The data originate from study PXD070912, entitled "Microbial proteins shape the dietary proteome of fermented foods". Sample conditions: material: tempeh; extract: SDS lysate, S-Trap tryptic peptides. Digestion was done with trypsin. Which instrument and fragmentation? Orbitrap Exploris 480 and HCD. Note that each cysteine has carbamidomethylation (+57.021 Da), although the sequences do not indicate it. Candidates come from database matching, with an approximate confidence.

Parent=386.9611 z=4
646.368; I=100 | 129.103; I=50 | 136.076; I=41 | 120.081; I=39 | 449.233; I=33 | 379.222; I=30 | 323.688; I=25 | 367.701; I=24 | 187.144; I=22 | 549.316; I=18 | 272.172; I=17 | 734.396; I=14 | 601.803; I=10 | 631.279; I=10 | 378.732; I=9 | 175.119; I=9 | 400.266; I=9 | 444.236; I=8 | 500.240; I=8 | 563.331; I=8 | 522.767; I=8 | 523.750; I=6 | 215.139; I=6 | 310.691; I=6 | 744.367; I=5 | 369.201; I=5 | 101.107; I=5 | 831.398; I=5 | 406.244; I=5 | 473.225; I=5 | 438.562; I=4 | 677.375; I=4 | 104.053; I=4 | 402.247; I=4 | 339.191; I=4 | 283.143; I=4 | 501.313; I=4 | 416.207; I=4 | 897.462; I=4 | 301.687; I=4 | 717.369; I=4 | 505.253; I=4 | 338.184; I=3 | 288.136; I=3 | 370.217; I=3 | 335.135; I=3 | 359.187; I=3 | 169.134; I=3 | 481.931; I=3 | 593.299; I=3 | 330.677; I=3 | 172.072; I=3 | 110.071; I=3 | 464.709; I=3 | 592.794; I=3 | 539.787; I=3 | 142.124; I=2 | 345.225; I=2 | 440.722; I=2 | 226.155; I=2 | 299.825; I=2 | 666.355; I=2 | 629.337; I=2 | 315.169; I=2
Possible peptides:
- TLKGTFYGNYKPR: 99%
PTMs: none | Precursor mass error: +0.4 ppm | Intensity explained: 46% | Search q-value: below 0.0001
Fragment assignments: immonium K = 101.107, immonium F = 120.081, immonium Y = 136.076, int(GN) = 172.072, y1 = 175.119, a2 = 187.144, b2 = 215.139, int(KP) = 226.155, y2 = 272.172, y7^3 = 299.825, y5-NH3^2 = 330.677, int(YGN) = 335.135, y5^2 = 339.191, y6-NH3^2 = 359.187, y6^2 = 367.701, y3 = 400.266, y7-NH3^2 = 440.722, y11^3 = 444.236, y7^2 = 449.233, y12^3 = 481.931, y8^2 = 522.767, y4 = 563.331, y10-H2O^2 = 592.794, y10-H2O^2+i = 593.299, y10^2 = 601.803, y5 = 677.375, y6-NH3 = 717.369, y6 = 734.396, y7 = 897.462
Probable co-eluting peptide: LTNSLMMHGR, charge 3, m/z 387.20; its peaks: y3 = 369.201, y4 = 500.240, y5 = 631.279, y6 = 744.367, y7 = 831.398